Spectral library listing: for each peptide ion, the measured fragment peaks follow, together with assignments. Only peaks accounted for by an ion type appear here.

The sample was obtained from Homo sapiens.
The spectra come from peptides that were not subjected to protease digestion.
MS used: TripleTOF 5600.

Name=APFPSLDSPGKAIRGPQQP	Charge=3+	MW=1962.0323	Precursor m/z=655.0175
moz = 120.082, relInt = 31, id = Imm-F
moz = 141.103, relInt = 17, id = a2
moz = 169.098, relInt = 31, id = b2
moz = 316.169, relInt = 17, id = b3
moz = 795.446, relInt = 13, id = y7
moz = 866.473, relInt = 11, id = y8
moz = 897.975, relInt = 8, id = y17^2+
moz = 1051.593, relInt = 9, id = y10
moz = 1148.658, relInt = 33, id = y11
moz = 1235.680, relInt = 10, id = y12
moz = 1350.721, relInt = 11, id = y13
moz = 1532.804, relInt = 22, id = y15-H2O
moz = 1550.838, relInt = 14, id = y15
moz = 1647.865, relInt = 100, id = y16
moz = 1794.974, relInt = 22, id = y17
moz = 1847.955, relInt = 20, id = b18
Reliability: near certain

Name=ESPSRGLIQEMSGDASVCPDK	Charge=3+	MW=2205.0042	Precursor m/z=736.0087
moz = 359.191, relInt = 32, id = y3
moz = 462.204, relInt = 25, id = y4
moz = 648.306, relInt = 42, id = y6
moz = 709.362, relInt = 44, id = b7-H2O
moz = 719.327, relInt = 40, id = y7
moz = 727.378, relInt = 26, id = b7
moz = 822.447, relInt = 79, id = b8-H2O
moz = 834.380, relInt = 21, id = y8
moz = 840.459, relInt = 28, id = b8
moz = 891.385, relInt = 47, id = y9
moz = 950.501, relInt = 25, id = b9-H2O
moz = 968.507, relInt = 23, id = b9
moz = 978.423, relInt = 100, id = y10
moz = 995.478, relInt = 26, id = y19^2+
moz = 1079.558, relInt = 32, id = b10-H2O
moz = 1097.555, relInt = 46, id = b10
moz = 1109.453, relInt = 39, id = y11
moz = 1228.594, relInt = 21, id = b11
Reliability: near certain

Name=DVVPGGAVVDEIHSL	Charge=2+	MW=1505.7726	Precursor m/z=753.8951
moz = 110.074, relInt = 39, id = Imm-H
moz = 187.106, relInt = 70, id = a2
moz = 215.106, relInt = 100, id = b2
moz = 314.166, relInt = 42, id = b3
moz = 356.197, relInt = 37, id = y3
moz = 596.310, relInt = 27, id = b7
moz = 597.316, relInt = 28, id = y12^2+
moz = 713.342, relInt = 24, id = y6
moz = 812.411, relInt = 60, id = y7
moz = 1039.527, relInt = 29, id = y10
moz = 1096.584, relInt = 38, id = y11
moz = 1193.621, relInt = 39, id = y12
Reliability: near certain

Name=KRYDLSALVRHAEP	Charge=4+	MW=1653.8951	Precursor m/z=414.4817
moz = 110.072, relInt = 4, id = Imm-H
moz = 116.071, relInt = 27, id = y1
moz = 227.105, relInt = 2, id = y4^2+
moz = 268.174, relInt = 3, id = b2-NH3
moz = 282.150, relInt = 2, id = b4^2+
moz = 410.232, relInt = 2, id = parent-NH3^4+
moz = 447.265, relInt = 3, id = b11^3+
moz = 546.262, relInt = 6, id = b4-NH3
moz = 563.297, relInt = 3, id = b4
moz = 659.358, relInt = 2, id = b5-NH3
moz = 763.413, relInt = 2, id = b6
moz = 834.452, relInt = 4, id = b7
moz = 947.534, relInt = 2, id = b8
moz = 1185.675, relInt = 5, id = b10-NH3
moz = 1202.710, relInt = 6, id = b10
moz = 1322.744, relInt = 8, id = b11-NH3
moz = 1339.758, relInt = 6, id = b11
moz = 1410.793, relInt = 9, id = b12
moz = 1522.816, relInt = 6, id = b13-NH3
moz = 1539.843, relInt = 47, id = b13
moz = 1654.914, relInt = 100, id = parent
Reliability: near certain